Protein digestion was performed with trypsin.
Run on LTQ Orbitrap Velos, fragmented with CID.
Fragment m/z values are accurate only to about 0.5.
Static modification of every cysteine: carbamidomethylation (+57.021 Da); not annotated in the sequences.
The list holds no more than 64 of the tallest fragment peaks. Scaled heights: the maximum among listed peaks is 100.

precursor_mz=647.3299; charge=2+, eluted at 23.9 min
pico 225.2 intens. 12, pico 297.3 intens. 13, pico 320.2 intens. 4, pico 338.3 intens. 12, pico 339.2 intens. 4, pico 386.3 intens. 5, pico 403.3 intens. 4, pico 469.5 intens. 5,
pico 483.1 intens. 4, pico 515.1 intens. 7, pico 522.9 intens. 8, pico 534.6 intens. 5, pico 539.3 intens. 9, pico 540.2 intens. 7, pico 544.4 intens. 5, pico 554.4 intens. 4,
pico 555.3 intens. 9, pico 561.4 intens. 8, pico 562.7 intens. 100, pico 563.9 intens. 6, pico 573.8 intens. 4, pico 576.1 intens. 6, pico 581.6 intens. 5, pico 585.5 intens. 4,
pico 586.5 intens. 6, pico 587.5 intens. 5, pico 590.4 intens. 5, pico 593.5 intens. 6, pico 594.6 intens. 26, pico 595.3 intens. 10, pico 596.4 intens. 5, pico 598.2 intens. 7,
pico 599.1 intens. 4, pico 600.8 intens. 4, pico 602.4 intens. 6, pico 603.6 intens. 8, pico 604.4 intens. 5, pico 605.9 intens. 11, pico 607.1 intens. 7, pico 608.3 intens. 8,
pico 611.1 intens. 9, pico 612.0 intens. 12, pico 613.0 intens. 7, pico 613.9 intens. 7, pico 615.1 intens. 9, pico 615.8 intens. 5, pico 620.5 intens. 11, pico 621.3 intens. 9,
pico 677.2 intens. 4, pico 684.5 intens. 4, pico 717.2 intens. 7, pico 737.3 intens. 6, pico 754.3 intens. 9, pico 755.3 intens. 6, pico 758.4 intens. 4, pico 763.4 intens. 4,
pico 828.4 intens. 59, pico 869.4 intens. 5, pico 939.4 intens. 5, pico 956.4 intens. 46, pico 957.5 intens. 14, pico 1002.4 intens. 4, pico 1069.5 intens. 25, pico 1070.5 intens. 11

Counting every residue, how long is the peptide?
Residue count: 12.

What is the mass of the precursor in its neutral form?
The m/z less the proton mass (1.00728), all multiplied by 2, is 1292.645 Da.

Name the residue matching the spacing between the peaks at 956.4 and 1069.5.
The spacing comes out at 113.1. That corresponds to leucine or isoleucine (L/I), residue mass 113.1.

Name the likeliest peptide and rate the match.
SHISDQSPLSSK(+8.01)
Confidence: 99%

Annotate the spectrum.
225.2: b2; 320.2: b3-H2O; 338.3: b3; 539.3: y5; 608.3: y6-H2O; 754.3: y7; 869.4: y8; 939.4: y9-NH3; 956.4: y9; 957.5: y9 isotope; 1069.5: y10; 1070.5: y10 isotope

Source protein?
Lamina-associated polypeptide 2, isoform alpha (TMPO, P42166), residues 345 to 356.